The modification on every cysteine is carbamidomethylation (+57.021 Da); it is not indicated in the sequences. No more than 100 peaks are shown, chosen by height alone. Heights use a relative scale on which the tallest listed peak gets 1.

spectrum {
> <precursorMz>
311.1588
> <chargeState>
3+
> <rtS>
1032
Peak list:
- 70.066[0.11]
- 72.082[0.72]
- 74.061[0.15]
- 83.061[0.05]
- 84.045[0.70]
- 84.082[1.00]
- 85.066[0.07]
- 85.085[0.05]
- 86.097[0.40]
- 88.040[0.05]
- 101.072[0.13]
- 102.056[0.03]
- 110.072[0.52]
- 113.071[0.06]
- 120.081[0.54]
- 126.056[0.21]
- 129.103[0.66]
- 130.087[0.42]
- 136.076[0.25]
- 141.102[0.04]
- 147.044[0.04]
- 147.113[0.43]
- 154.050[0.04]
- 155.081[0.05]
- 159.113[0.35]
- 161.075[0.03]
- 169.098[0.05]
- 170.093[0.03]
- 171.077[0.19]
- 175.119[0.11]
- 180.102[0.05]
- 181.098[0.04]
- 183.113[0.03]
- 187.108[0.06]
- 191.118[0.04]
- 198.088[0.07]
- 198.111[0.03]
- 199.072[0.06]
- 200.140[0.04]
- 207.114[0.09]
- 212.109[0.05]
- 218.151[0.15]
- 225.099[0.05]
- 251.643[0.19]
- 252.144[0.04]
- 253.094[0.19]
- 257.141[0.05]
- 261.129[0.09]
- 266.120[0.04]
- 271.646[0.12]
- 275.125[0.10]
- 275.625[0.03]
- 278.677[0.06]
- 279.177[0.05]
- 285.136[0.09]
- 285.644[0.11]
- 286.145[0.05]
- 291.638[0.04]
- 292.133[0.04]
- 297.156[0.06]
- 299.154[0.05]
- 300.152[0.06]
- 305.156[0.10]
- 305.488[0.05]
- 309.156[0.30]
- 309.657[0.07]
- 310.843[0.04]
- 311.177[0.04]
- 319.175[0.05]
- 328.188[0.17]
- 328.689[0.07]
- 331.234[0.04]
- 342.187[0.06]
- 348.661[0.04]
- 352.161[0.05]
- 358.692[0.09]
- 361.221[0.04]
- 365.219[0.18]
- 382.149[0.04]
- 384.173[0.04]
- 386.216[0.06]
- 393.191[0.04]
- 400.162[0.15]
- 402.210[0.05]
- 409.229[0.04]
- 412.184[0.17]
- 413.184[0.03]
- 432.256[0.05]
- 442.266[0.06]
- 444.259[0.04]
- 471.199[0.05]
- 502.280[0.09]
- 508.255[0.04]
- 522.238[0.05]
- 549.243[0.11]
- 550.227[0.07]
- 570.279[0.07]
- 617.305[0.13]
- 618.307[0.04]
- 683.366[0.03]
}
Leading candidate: QSVDHFAK
How sure: almost certain
Modified residues: none | Mass error: -1.5 ppm | Explained intensity: 70% | Protein: eIF5-mimic protein 1 (BZW2, Q9Y6E2) | Precursor neutral mass: 930.455 Da | Order not shown by the fragments: none
Fragment ions:
| m/z | ion |
|---|---|
| 84.08 | K-NH3 immonium |
| 72.08 | V immonium |
| 84.05 | Q-NH3 immonium |
| 129.10 | y1-H2O |
| 120.08 | F immonium |
| 110.07 | H immonium |
| 147.11 | y1 |
| 130.09 | y1-NH3 |
| 159.11 | internal SV-CO |
| 309.16 | y5 2+ |
| 253.09 | internal DH |
| 251.64 | y4 2+ |
| 365.22 | y3 |
| 412.18 | b4-H2O |
| 218.15 | y2 |
| 400.16 | internal DHF |
| 74.06 | y1 2+ |
| 101.07 | a1 |
| 617.31 | y5 |
| 549.24 | b5-H2O |
| 305.16 | prec-H2O 3+ |
| 275.13 | b5-H2O 2+ |
| 358.69 | y6 2+ |
| 502.28 | y4 |
| 285.14 | internal HF |
| 198.09 | b2-H2O |
| 309.66 | y5 2+ 13C |
| 550.23 | b5-NH3 |
| 199.07 | b2-NH3 |
| 187.11 | internal SV |
| 297.16 | b3-H2O |
| 300.15 | y5-H2O 2+ |
| 471.20 | internal DHFA |
| 402.21 | y7 2+ |
| 352.16 | internal VDH |
| 88.04 | D immonium |
| 305.49 | prec-H2O 3+ 13C |
| 85.09 | K-NH3 immonium 13C |
| 169.10 | internal SV-H2O |
| 225.10 | internal DH-CO |
| 257.14 | internal HF-CO |
| 618.31 | y5 13C |
| 252.14 | y4 2+ 13C |
| 348.66 | b6-H2O 2+ |
| 200.14 | y2-H2O |
| 275.63 | b5-H2O 2+ 13C |
| 413.18 | b4-H2O 13C |
| 183.11 | y3 2+ |

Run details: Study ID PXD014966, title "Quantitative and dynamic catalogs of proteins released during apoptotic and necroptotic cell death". Source organism: Homo sapiens. Experimental condition: time: 7 h; method: label-free. Digestion was done with trypsin. The experiment used HCD for fragmentation.